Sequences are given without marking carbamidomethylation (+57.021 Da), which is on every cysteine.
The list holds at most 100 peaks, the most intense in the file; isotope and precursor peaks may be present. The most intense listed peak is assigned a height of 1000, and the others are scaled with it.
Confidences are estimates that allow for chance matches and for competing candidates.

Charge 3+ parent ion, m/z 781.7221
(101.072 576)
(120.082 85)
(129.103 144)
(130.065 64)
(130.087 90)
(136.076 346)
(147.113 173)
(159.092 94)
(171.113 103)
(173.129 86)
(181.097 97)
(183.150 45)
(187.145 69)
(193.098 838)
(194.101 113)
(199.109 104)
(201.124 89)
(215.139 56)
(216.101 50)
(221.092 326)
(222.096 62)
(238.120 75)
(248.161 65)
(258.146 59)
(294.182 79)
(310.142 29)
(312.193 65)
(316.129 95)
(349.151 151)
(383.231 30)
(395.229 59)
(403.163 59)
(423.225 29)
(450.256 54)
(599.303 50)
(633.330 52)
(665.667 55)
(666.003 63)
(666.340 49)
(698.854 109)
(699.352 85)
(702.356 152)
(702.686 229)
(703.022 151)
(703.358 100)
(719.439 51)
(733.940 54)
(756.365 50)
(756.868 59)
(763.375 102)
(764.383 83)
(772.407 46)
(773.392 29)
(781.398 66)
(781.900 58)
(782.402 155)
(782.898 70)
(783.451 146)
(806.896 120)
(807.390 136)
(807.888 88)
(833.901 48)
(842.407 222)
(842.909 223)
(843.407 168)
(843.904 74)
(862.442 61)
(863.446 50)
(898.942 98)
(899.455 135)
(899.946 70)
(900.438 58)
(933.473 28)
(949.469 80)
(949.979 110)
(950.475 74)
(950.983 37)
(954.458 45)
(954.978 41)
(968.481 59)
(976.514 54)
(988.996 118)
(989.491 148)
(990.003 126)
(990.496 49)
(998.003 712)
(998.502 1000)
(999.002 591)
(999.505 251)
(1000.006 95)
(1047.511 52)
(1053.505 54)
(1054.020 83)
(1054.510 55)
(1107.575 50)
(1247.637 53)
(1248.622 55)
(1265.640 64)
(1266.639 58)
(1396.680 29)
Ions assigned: 147.113 is y1+ +K, 248.161 is y2+ +T, 450.256 is y4+ +TT, 719.439 is y6+ +RI, 1107.575 is y9+ +MQE, 1265.640 is y11+ +GT, 633.330 is y11++, 1396.680 is y12+ +M, 698.854 is y12++, 756.365 is y13++ +D, 806.896 is y14++ +T, 842.407 is y15++ +A, 898.942 is y16++ +L, 949.469 is y17++ +T, 998.003 is y18++ +P, 665.667 is y18+++, 221.092 is b2+ +GY, 349.151 is b3+ +Q, 129.103 is y1-H2O+, 130.087 is y1-NH3+, 1247.637 is y11-H2O+, 1248.622 is y11-NH3+, 833.901 is y15-NH3++, 988.996 is y18-H2O++, 1053.505 is y19-NH3++, 193.098 is a2+, 171.113 is int. PT-CO, 181.097 is int. PT-H2O, 187.145 is int. TL-CO, 199.109 is int. PT, 215.139 is int. TL, 294.182 is int. PTL-H2O, 312.193 is int. PTL, 383.231 is int. PTLA, 599.303 is int. PTLATD, 101.072 is Q immonium, 136.076 is Y immonium, 194.101 is a2+ isotope, 222.096 is b2+ isotope, 666.003 is y18+++ isotope, 666.340 is y18+++ 2nd isotope, 699.352 is y12++ isotope, 756.868 is y13++ isotope, 842.909 is y15++ isotope, 843.407 is y15++ 2nd isotope, 843.904 is y15++ 3rd isotope, 949.979 is y17++ isotope, 950.475 is y17++ 2nd isotope, 950.983 is y17++ 3rd isotope, 989.491 is y18-H2O++ isotope, 998.502 is y18++ isotope, 999.002 is y18++ 2nd isotope, 999.505 is y18++ 3rd isotope, 1266.639 is y11+ isotope
Possible peptides:
* GYQPTLATDMGTMQERITTTK [confident]
Chemical formula: C98H163N27O35S2 | Protein match: ATP synthase F(1) complex subunit beta, mitochondrial (ATP5F1B, P06576) | Position in protein: 330-350 | Precursor neutral mass: 2342.144 Da

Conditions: The sample originates from Homo sapiens. The spectra were recorded with HCD fragmentation.